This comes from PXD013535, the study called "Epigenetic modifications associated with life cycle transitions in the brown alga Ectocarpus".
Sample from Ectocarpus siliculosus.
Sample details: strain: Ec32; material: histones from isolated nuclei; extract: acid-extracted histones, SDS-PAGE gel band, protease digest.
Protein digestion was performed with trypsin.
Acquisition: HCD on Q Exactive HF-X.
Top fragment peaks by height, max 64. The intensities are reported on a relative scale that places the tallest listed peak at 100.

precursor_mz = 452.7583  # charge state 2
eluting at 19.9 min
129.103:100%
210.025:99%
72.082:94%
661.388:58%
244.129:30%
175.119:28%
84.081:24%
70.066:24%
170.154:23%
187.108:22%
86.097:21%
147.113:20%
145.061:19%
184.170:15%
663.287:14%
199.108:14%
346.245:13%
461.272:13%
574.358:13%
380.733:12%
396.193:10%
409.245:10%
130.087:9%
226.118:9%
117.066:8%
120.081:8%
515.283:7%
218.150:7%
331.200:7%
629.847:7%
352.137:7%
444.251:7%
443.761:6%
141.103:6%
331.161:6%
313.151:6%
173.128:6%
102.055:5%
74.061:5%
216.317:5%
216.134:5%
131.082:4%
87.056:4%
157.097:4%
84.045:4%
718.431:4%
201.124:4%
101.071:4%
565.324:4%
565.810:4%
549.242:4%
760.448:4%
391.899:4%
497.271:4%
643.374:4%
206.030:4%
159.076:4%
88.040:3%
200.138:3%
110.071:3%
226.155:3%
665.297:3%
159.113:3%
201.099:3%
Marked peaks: {"72.082": "immonium V", "84.081": "immonium K-17", "86.097": "immonium L/I", "88.040": "immonium D", "117.066": "a2", "129.103": "y1-18", "130.087": "y1-17", "145.061": "b2", "147.113": "y1", "157.097": "internal-GV", "159.113": "internal-VS-28", "187.108": "internal-VS", "200.138": "y2-18", "201.124": "y2-17", "216.134": "a3", "218.150": "y2", "226.118": "b3-18", "244.129": "b3", "313.151": "b4-18", "331.161": "b4", "331.200": "y6(2+)", "346.245": "y3", "380.733": "y7(2+)", "409.245": "y8(2+)", "444.251": "b5", "461.272": "y4", "574.358": "y5", "643.374": "y6-18", "661.388": "y6"}
Best hit: SGVSIDKAK
Conf.: 99%
Modifications: none
Mass error: -0.6 ppm
Explained intensity: 60%
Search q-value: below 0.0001
Organism: Ectocarpus siliculosus
Measured neutral mass: 903.502 Da